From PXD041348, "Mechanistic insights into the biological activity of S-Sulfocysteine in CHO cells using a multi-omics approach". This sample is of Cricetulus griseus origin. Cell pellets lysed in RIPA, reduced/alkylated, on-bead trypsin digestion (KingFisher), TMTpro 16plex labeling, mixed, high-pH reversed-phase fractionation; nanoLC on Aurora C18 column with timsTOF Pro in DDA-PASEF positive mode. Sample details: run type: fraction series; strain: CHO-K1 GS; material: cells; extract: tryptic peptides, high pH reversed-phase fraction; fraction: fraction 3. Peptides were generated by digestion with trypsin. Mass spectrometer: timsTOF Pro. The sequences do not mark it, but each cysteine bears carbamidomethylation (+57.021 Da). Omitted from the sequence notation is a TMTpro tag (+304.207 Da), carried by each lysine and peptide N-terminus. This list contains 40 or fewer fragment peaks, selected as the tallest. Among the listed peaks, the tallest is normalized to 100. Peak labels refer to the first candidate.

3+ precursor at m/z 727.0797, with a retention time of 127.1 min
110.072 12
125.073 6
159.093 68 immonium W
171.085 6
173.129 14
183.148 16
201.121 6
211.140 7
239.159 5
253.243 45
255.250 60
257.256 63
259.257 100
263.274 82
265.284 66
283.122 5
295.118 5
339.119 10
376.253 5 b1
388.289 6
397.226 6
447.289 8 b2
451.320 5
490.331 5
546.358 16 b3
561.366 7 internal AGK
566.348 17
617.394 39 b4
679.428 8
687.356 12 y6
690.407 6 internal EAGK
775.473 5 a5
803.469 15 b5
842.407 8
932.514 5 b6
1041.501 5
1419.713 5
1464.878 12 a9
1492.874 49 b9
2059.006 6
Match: AAVAWEAGKPLSIEE
Posterior probability: 99%
Modifications: only the fixed ones; Theoretical neutral mass: 2178.2182 Da; Precursor error: -0.4 ppm; Share of listed intensity explained: 30%; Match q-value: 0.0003; Neutral mass: 2178.217 Da; Residues whose order the peaks leave open: A7-K9, P10-E15